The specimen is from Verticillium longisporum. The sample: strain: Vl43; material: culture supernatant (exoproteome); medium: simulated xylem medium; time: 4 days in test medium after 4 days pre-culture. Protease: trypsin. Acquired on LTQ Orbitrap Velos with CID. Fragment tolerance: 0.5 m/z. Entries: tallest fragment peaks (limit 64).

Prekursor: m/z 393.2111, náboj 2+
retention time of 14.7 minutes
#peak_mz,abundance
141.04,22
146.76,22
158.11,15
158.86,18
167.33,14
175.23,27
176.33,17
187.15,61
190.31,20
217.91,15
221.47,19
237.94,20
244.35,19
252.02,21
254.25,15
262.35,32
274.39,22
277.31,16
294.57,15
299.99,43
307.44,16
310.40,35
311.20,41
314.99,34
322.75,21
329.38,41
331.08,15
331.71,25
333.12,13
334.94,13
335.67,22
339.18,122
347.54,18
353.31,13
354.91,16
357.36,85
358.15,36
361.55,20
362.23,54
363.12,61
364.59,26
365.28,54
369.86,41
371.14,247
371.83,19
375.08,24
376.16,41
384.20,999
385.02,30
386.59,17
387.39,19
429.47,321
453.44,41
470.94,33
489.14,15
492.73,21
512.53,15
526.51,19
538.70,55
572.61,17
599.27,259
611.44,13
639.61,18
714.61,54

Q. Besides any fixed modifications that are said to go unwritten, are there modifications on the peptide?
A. No modifications to list.

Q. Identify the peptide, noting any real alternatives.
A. ADGINPAK, very high, 99%

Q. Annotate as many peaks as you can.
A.
ion	m/z
y4	429.47
y6	599.27
b2	187.15
b4	357.36
b4-H2O	339.18
prec-H2O++	384.20

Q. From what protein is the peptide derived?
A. SGNH hydrolase-type esterase domain-containing protein (BN1708_006156, A0A0G4MHR8), residues 79 to 86; the same sequence is also encoded elsewhere (other genes: 3).

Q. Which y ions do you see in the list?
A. y4 and y6.

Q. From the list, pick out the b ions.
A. b2 and b4.